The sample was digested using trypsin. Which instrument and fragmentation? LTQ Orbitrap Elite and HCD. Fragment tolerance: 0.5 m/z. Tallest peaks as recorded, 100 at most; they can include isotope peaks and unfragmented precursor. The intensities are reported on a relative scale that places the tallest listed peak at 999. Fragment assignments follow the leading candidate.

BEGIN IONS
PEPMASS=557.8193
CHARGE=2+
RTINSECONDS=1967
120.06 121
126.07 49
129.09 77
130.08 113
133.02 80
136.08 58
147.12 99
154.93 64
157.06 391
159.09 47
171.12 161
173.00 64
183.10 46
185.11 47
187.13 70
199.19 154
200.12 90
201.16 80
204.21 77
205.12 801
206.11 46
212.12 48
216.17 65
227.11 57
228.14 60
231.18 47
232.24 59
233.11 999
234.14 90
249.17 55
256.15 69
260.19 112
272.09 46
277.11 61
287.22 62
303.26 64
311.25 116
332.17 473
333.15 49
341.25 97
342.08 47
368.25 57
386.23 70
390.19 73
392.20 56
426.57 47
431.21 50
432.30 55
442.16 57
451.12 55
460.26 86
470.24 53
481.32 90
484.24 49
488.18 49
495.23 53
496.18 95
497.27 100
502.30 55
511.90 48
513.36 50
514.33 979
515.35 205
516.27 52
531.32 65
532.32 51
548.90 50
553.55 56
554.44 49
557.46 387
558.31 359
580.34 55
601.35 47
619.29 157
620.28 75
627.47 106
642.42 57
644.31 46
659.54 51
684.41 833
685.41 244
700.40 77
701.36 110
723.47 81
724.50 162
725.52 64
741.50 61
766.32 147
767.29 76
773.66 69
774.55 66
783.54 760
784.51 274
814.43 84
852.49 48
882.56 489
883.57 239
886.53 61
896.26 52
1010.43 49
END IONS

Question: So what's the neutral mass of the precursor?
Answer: 1113.624 Da [(m/z − 1.00728) × 2].

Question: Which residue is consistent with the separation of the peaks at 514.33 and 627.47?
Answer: A gap of 113.14 fits leucine or isoleucine (L/I), residue mass 113.08.

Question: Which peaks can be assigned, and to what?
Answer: 147.12 is y1 +K, 204.21 is y2 +G, 303.26 is y3 +V, 514.33 is y5 +PN, 627.47 is y6 +I, 684.41 is y7 +G, 783.54 is y8 +V, 882.56 is y9 +V, 233.11 is b2 +TM, 332.17 is b3 +V, 431.21 is b4 +V, 488.18 is b5 +G, 601.35 is b6 +I, 129.09 is y1-H2O, 130.08 is y1-NH3, 187.13 is y2-NH3, 497.27 is y5-NH3, 470.24 is b5-H2O, 205.12 is a2, 460.26 is a5, 515.35 is y5 iso1, 685.41 is y7 iso1, 784.51 is y8 iso1, 883.57 is y9 iso1

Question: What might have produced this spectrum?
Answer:
1. TMVVGIPNVGK | 0.99

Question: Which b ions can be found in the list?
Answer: b2, b3, b4, b5 and b6.

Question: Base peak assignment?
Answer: The ion at m/z 233.11 is b2, corresponding to the first 2 residues (TM), charge 1+.

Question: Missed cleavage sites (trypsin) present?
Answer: No site was missed.

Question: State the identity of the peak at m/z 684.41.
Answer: m/z 684.41 is labelled y7, which refers to the last 7 residues (GIPNVGK), charge 1+.